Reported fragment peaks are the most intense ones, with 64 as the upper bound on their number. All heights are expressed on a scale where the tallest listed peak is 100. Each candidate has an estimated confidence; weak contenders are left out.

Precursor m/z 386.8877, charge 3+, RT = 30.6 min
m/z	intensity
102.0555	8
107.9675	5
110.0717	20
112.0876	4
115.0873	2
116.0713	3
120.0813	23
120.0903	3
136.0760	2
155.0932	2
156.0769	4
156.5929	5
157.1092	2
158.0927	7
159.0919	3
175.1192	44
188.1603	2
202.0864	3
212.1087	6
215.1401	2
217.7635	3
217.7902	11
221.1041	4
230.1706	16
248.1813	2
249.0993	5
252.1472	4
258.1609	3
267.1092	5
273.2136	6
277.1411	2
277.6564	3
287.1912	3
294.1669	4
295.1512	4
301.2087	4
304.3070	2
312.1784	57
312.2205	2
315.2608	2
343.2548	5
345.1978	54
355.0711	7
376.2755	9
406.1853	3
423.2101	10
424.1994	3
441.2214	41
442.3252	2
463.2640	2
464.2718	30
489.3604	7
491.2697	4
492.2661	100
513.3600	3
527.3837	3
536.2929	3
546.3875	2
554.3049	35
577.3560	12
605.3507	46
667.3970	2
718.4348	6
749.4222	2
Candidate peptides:
  [TMT6plex]-DFLLEHR [99%]
Formula: C50[13C]4H84N13[15N]O14 | Theoretical neutral mass: 1157.6396 Da | Precursor error: +1.4 ppm | Bonds covered: 6 of 6 | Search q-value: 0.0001 | Protein match: Syntaxin-18 (Stx18, Q68FW4) | Location: 65-71 | Organism: Rattus norvegicus | Measured neutral mass: 1157.641 Da | Order not fixed by the main ion series: none
Identified fragments: {"b2": 492.2661, "y2": 312.1784, "b1": 345.1978, "b3": 605.3507, "y1": 175.1192, "y3": 441.2214, "y4": 554.3049, "a2": 464.2718, "immonium F": 120.0813, "immonium H": 110.0717, "cleaved tag": 230.1706, "a3": 577.3560, "y3-H2O": 423.2101, "immonium E": 102.0555, "y1-NH3": 158.0927, "y3-H2O^2": 212.1087, "b4": 718.4348, "y2^2": 156.5929, "int(EH-H2O)": 249.0993, "int(EH)": 267.1092, "y2-NH3": 295.1512, "y2-H2O": 294.1669, "immonium R-NH3": 112.0876, "y3-NH3": 424.1994, "y4^2": 277.6564, "y4-H2O": 536.2929, "y1-H2O": 157.1092}

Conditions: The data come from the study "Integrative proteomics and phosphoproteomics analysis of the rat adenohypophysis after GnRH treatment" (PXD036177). Sample: Rattus norvegicus. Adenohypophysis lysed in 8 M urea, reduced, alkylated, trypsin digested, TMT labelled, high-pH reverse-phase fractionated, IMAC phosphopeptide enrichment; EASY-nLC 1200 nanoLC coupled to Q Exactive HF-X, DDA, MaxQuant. Sample details: material: adenohypophysis; multiplexed conditions: negative control and GnRH (gonadorelin) treated. enzyme=trypsin. Fragmented using HCD.